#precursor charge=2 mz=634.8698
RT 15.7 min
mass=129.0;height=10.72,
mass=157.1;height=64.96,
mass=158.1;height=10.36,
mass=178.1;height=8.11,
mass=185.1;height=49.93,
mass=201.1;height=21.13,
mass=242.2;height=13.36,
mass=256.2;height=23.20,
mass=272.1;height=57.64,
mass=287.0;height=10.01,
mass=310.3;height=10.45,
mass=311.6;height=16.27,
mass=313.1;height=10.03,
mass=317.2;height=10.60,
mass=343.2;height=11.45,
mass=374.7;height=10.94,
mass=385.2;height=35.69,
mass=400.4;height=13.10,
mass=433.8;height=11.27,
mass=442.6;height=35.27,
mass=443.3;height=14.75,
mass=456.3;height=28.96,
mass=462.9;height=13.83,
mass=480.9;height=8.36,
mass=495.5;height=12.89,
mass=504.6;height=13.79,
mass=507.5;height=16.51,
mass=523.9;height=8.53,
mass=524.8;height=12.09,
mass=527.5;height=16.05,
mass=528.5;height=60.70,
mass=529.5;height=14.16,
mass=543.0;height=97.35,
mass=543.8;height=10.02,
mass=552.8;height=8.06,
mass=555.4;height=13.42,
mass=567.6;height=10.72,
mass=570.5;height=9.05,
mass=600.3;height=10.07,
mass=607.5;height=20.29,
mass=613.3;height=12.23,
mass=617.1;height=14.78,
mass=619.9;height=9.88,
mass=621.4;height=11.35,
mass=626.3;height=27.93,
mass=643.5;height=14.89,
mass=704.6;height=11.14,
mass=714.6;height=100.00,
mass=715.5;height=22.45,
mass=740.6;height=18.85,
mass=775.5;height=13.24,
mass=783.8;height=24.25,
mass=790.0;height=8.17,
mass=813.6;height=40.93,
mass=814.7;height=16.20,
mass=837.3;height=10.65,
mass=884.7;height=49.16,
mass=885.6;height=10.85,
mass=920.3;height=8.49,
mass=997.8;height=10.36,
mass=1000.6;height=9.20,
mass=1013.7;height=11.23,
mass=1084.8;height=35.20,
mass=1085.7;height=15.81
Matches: {"AIAEAVADKKPR": "high"}
PTMs: none
Molecular formula: C55H97N17O17
Mass error: +0.2 ppm
Intensity explained: 62%
Cleavages seen: 9 of 11
Measured neutral mass: 1267.725 Da
Order not shown by the fragments: A1-I2, P11-R12
Peaks accounted for: 272.1 = y2 | 400.4 = y3 | 528.5 = y4 | 643.5 = y5 | 714.6 = y6 | 813.6 = y7 | 884.7 = y8 | 442.6 = y8++ | 1013.7 = y9 | 507.5 = y9++ | 1084.8 = y10 | 543.0 = y10++ | 185.1 = b2 | 256.2 = b3 | 385.2 = b4 | 456.3 = b5 | 555.4 = b6 | 157.1 = a2 or y1-H2O | 529.5 = y4 isotope | 715.5 = y6 isotope | 814.7 = y7 isotope | 885.6 = y8 isotope | 1085.7 = y10 isotope

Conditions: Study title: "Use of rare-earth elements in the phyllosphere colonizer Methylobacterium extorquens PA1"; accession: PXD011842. Material from Methylorubrum extorquens PA1 was analysed. The sample: strain: PA1; material: bacterial cells. The proteins were cleaved with trypsin. Instrument: Orbitrap Fusion (fragmentation by HCD). Fragments were measured at unit resolution, so match them within 0.5 m/z.